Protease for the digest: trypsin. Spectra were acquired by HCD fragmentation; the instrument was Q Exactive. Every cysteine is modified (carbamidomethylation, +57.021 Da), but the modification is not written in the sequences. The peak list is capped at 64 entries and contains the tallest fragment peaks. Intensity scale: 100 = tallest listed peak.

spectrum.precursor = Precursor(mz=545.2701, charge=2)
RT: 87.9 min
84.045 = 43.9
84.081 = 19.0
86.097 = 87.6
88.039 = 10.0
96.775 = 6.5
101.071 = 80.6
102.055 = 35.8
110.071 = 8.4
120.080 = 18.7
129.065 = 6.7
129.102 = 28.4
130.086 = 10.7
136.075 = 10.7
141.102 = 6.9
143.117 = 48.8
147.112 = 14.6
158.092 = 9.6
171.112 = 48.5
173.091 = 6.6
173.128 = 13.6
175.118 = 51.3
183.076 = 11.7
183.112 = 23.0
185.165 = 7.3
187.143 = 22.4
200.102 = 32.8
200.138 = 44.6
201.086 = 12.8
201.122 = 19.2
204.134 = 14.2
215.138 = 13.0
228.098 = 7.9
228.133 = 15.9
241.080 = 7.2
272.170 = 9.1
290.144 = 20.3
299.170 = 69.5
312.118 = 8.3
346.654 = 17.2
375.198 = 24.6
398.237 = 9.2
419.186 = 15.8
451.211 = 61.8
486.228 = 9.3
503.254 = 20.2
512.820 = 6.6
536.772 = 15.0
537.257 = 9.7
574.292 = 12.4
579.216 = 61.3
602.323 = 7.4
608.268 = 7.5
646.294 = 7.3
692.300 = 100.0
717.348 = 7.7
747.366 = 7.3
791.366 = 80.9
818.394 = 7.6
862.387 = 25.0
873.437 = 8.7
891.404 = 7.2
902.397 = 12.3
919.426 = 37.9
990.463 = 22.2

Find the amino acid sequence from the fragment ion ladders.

Precursor: m/z 545.2701; charge: 2+; neutral mass: 1088.526 Da.

y series, read from the C-terminus, beginning at water plus a proton (19.018):
y1 175.118: +156.100 = R
y2 290.144: +115.026 = perhaps D
y3 419.186: +129.042 = E
y4 579.216: +160.030 = C(+57.02)
y5 692.300: +113.084 = L/I
y6 791.366: +99.066 = V
y7 919.426: +128.060 = Q
y8 990.463: +71.037 = A
Step from the final y ion to the whole peptide (MH+): 99.07 = V

Starting from a proton (1.007), the b series reads from the N-terminus:
b2 171.112: +170.105 = perhaps A + V, or G + L/I (order unknown)
b3 299.170: +128.058 = Q
b4 398.237: +99.067 = V

Reading, N- to C-terminus: VAQVLCE<115.026>R (unresolved stretches are given as masses). I and L are not distinguished.

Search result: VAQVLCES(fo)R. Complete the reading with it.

- S(fo): calculated 115.027, observed 115.026
Whole peptide: calculated 1088.528 Da, measured 1088.526.

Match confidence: probable
Assignments: 692.30 is y(5), 86.10 is immonium L/I, 791.37 is y(6), 101.07 is immonium Q, 299.17 is b(3), 451.21 is y(7)-H2O²⁺, 579.22 is y(4), 175.12 is y(1), 143.12 is a(2), 171.11 is b(2), 200.14 is internal QV-CO, 84.05 is immonium E-H2O, 919.43 is y(7), 102.06 is immonium E, 200.10 is internal AQ, 990.46 is y(8), 290.14 is y(2), 346.65 is y(5)²⁺, 228.13 is internal QV, 419.19 is y(3), 902.40 is y(7)-NH3, 158.09 is y(1)-NH3, 398.24 is b(4)